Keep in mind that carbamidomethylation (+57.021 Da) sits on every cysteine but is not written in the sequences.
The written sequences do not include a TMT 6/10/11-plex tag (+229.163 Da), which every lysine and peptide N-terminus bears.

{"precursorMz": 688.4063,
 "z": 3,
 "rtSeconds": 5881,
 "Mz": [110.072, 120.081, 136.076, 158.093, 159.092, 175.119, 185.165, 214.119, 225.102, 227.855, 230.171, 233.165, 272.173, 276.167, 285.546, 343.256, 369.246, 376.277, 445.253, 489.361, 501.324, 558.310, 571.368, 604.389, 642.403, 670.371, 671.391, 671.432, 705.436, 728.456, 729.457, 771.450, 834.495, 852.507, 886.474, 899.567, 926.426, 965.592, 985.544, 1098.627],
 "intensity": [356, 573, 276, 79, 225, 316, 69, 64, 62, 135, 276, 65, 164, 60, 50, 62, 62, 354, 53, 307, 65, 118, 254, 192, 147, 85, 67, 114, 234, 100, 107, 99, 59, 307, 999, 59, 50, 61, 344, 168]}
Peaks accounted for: 376.277 [y1 +K]; 489.361 [y2 +L]; 604.389 [y3 +D]; 705.436 [y4 +T]; 852.507 [y5 +F]; 965.592 [y6 +I]; 343.256 [b1 +L]; 571.368 [b3 +ID]; 642.403 [b4 +A]; 771.450 [b5 +E]; 886.474 [b6 +D]; 985.544 [b7 +V]; 1098.627 [b8 +L]; 834.495 [y5-H2O]; 120.081 [Imm-F]; 230.171 [whole tag]
Best candidate: LIDAEDVLIFTDLK (prob. 0.99)
PTMs: only the fixed ones
Elemental formula: C90[13C]8H161N17[15N]2O28
Monoisotopic mass: 2062.1968 Da
Bonds covered: 12 of 13
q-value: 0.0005
Measured neutral mass: 2062.197 Da

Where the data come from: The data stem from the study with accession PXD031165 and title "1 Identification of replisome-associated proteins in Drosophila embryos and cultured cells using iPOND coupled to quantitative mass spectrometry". The sample analysed here came from Drosophila melanogaster. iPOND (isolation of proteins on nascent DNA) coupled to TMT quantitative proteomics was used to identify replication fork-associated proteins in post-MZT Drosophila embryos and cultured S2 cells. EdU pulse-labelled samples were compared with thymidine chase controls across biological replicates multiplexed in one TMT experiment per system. The sample: extract: iPOND streptavidin pull-down of EdU-labelled nascent chromatin; multiplexed conditions: EdU pulse and thymidine chase replicates. The enzyme used for digestion was trypsin. The fragments were produced by HCD.